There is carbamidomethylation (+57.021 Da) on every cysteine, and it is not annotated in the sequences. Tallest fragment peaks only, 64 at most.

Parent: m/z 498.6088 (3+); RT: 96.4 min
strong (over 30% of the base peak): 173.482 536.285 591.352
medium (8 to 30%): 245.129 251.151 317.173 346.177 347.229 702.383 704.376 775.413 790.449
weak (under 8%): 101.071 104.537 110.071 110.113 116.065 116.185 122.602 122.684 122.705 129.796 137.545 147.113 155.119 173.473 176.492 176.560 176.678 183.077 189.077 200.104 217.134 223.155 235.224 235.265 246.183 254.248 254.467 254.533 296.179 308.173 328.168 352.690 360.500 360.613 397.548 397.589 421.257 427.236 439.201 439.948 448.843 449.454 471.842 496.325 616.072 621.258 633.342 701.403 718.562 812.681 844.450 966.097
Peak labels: y1 147.113; y2 246.183; y3 347.229; y5 591.352; y5^2+ 296.179; y7 790.449; b2 251.151; b3 308.173; b4 421.257; b5 536.285; b6 633.342; b6^2+ 317.173; b7 704.376; b7^2+ 352.690; b8 775.413; y6-H2O 701.403; y6-NH3 702.383; a2 223.155; AQ internal 200.104; PF-CO internal 217.134; PF internal 245.129; PFT-H2O internal 328.168; PFT internal 346.177; imm(Q) 101.071; imm(H) 110.071
Proposed peptide: HLGIDPAAQPFTVK (confident, 99%)
Modifications: none | Formula: C69H108N18O19 | Error: +0.5 ppm | Intensity explained: 71% | Bond coverage: 11 of 13 | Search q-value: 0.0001 | From protein: Glu/Leu/Phe/Val dehydrogenase family protein (DVU_0964, Q72DG5) | Location: 620-633 | Organism: Nitratidesulfovibrio vulgaris | Observed mass: 1492.805 Da | Residues whose order the peaks leave open: H1-L2, P10-F11

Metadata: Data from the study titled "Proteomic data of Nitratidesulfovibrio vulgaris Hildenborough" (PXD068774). The sample comes from Nitratidesulfovibrio vulgaris str. Hildenborough. Sample details: strain: Hildenborough DSM 644; material: whole cell pellet; treatment: no sulfamethoxazole; dose: 0 µM; medium: hydrogen, acetate, sulfate; time: day 31, late stationary phase; extract: tryptic digest of crude extract. Digestion was done with trypsin. Instrument: Orbitrap Fusion; fragmentation: HCD.